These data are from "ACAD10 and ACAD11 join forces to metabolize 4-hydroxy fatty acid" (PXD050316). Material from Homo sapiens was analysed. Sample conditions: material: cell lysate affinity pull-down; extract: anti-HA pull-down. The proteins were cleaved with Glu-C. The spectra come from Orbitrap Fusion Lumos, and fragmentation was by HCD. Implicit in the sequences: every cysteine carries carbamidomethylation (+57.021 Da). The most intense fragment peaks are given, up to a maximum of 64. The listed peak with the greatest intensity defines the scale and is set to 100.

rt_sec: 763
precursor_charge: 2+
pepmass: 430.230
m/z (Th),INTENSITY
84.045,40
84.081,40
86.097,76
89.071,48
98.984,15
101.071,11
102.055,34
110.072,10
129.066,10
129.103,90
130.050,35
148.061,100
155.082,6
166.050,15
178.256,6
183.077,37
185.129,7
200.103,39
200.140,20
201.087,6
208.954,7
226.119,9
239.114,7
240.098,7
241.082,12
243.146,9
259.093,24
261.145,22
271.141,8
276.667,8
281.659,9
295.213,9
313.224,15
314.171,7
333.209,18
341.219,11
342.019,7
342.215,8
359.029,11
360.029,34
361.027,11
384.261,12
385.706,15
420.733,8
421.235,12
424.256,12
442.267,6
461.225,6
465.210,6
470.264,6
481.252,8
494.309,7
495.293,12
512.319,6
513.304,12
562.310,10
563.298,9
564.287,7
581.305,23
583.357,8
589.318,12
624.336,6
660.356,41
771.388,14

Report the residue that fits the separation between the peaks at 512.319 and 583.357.
Gap: 71.038 | Match: alanine (A) | Residue mass: 71.037

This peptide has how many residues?
8 amino acid residues.

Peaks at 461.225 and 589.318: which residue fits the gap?
A gap of 128.093 fits lysine (K), residue mass 128.095.

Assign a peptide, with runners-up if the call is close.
{"AQAKLAEE": "99%"}

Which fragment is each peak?
y1: 148.06
y4: 461.23
y5: 589.32
y6: 660.36
b2: 200.10
b3: 271.14
b5: 512.32
b6: 583.36
y1-H2O: 130.05
y2-H2O: 259.09
y7-NH3: 771.39
y7-H2O++: 385.71
b2-NH3: 183.08
b5-H2O: 494.31
b5-NH3: 495.29
a3: 243.15
AKL internal: 313.22
LAE internal: 314.17
AKLA internal: 384.26
KLAE internal: 442.27
immonium E-H2O: 84.05
immonium K-NH3: 84.08
immonium L/I: 86.10
immonium Q: 101.07
immonium E: 102.06

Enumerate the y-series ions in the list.
y1, y4, y5 and y6.

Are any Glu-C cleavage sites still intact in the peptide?
The number of missed sites is 1: after E7.

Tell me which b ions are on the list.
b2, b3, b5 and b6.